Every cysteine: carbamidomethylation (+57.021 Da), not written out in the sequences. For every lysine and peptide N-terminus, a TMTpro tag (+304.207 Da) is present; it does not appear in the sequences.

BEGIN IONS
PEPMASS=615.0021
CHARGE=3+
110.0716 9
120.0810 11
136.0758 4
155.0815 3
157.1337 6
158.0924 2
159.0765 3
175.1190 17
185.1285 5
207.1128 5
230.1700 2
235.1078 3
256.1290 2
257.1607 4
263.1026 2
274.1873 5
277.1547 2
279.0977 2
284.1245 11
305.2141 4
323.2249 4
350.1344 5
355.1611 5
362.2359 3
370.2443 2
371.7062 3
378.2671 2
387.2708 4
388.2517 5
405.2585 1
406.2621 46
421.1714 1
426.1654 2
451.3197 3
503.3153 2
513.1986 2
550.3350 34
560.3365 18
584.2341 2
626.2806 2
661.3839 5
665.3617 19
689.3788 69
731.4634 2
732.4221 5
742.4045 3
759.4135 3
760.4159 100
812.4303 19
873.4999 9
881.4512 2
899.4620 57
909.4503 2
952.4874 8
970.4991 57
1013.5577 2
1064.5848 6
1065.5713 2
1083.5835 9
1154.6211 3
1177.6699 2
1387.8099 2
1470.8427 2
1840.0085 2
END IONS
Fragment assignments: 120.0810 = F immonium; 136.0758 = Y immonium; 155.0815 = int PG; 157.1337 = int AL-CO; 158.0924 = y1-NH3; 159.0765 = int AS; 175.1190 = y1; 185.1285 = int AL; 207.1128 = int SF-CO; 235.1078 = int SF; 257.1607 = y2-NH3; 263.1026 = int FD; 274.1873 = y2; 277.1547 = int YI; 279.0977 = int DY; 284.1245 = int PGE; 305.2141 = whole tag; 350.1344 = int SFD; 355.1611 = int PGEA; 370.2443 = y3-NH3; 378.2671 = a1; 387.2708 = y3; 406.2621 = b1; 421.1714 = int ASFD; 426.1654 = int FDY; 503.3153 = b2; 513.1986 = int SFDY; 550.3350 = y4; 560.3365 = b3; 661.3839 = a4; 665.3617 = y5; 689.3788 = b4; 732.4221 = a5; 742.4045 = b5-H2O; 760.4159 = b5; 812.4303 = y6; 873.4999 = b6; 881.4512 = y7-H2O; 899.4620 = y7; 952.4874 = y8-H2O; 970.4991 = y8; 1013.5577 = b8-H2O; 1065.5713 = y9-H2O; 1083.5835 = y9; 1154.6211 = y10
Match: TPGEALASFDYIVR, probability 0.99
PTMs: only the fixed ones | Precursor mass error: -0.2 ppm | Matched intensity: 91% | Backbone bonds with an ion: 13 of 13 | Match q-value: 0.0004 | Measured neutral mass: 1841.984 Da

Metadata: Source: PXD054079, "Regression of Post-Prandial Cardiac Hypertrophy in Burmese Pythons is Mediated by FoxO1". Taxon: Python bivittatus. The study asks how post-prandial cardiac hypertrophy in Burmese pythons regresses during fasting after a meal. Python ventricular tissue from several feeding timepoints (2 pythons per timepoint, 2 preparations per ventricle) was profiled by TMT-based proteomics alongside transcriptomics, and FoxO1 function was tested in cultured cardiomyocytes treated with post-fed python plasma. The sample: material: heart ventricle tissue; mixed: pooled feeding timepoints (TMT multiplex). Proteins were subjected to digestion with trypsin. Tandem mass spectra were obtained on Q Exactive HF-X. Charge deconvolution was applied to those fragments whose charge was readable.